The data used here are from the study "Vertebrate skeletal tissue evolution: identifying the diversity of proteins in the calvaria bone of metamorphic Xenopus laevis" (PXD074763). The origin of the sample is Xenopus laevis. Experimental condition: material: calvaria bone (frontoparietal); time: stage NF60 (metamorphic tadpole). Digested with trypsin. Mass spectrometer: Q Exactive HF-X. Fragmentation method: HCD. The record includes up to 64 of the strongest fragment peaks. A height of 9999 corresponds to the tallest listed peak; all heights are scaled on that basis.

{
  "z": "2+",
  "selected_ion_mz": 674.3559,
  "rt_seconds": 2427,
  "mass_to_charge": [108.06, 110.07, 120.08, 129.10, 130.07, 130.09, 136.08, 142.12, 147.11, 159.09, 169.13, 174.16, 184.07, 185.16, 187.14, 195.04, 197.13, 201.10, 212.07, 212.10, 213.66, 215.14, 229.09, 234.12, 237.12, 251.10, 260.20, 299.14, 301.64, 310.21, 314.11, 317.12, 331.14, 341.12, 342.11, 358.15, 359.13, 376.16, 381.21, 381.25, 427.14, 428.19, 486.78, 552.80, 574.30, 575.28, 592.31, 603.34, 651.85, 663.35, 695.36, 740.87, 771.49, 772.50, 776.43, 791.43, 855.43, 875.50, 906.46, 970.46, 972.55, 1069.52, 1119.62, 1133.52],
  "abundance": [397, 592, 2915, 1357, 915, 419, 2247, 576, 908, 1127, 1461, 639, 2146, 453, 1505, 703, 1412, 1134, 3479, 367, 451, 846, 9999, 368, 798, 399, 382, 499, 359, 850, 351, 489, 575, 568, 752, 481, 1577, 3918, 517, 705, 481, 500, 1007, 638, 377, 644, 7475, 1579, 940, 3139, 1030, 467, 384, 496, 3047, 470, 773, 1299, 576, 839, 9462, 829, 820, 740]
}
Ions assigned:
ion	m/z
imm(F)	120.08
y1-H2O	129.10
y1-NH3	130.09
y1	147.11
internal PV-CO	169.13
internal PV	197.13
a2	201.10
b2-NH3	212.07
internal PN	212.10
b2	229.09
internal PNS	299.14
internal PVL	310.21
b3-H2O	358.15
b3-NH3	359.13
b3	376.16
y3	381.21
internal PVLA	381.25
y9²⁺	486.78
y5-H2O	574.30
y5-NH3	575.28
y5	592.31
y6	663.35
y7	776.43
y8	875.50
y9	972.55
y10	1119.62
Call: NNFPVLAPNSFK - 0.99
PTMs: none
Chemical formula: C63H94N16O17
Calculated monoisotopic mass: 1346.6983 Da
Explained intensity: 68%
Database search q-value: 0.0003
Measured neutral mass: 1346.697 Da
Order not fixed by the main ion series: P8-N9, S10-F11